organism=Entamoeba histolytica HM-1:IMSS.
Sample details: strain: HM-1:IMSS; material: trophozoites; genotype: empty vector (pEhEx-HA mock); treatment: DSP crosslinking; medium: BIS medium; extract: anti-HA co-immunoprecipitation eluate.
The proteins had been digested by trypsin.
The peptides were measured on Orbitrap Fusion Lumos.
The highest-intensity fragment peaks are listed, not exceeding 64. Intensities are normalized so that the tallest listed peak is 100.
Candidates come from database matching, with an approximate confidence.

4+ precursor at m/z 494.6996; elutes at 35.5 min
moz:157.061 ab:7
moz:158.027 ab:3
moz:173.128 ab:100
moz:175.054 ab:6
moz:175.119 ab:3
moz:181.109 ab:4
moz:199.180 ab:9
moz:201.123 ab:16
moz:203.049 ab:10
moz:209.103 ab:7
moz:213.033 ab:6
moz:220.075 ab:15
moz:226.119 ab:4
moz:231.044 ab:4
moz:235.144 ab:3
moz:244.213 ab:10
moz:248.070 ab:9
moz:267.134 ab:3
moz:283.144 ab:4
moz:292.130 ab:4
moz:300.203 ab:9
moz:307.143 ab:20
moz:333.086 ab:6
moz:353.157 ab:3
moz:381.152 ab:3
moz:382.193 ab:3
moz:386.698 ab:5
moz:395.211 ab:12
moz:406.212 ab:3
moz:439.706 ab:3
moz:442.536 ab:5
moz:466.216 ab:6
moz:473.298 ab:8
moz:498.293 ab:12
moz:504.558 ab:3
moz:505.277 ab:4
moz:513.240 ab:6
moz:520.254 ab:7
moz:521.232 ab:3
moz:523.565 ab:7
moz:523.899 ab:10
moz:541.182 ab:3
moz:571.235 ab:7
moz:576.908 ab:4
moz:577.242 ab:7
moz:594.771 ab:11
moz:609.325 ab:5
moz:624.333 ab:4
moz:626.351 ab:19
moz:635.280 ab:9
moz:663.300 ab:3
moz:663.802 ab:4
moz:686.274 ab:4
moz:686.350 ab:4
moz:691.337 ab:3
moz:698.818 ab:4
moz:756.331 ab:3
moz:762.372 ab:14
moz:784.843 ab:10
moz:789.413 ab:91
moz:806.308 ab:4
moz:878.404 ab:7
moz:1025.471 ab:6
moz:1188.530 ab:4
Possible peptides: {"C[+57.0215]SC[+57.0215]GDAHYFDKDNVC[+57.0215]K": "99%"}
Modifications: carbamidomethylation on C1, carbamidomethylation on C3 and carbamidomethylation on C15
Calculated mass: 1974.7659 Da
Mass error: +1.7 ppm
Matched intensity: 30%
Bonds covered: 13 of 15
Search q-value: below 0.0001
Source protein: EGF-like domain-containing protein (EHI_006980, A0A8U0WPN4)
Protein positions: 540-555
Neutral mass: 1974.769 Da
Ion assignments:
  220.075 a2
  248.070 b2
  307.143 y2
  333.086 int(C[+57.0215]GD)
  381.152 int(GDAH)
  382.193 y6^2+
  406.212 y3
  439.706 y7^2+
  442.536 y10^3+
  466.216 y11^3+
  504.558 y12^3+
  513.240 y8^2+
  520.254 y4
  523.565 y13^3+
  523.899 y13^3+ 13C
  576.908 y14^3+
  577.242 y14^3+ 13C
  594.771 y9^2+
  635.280 y5
  663.300 y10^2+
  663.802 y10^2+ 13C
  698.818 y11^2+
  756.331 y12^2+
  784.843 y13^2+
  878.404 y7
  1025.471 y8
  1188.530 y9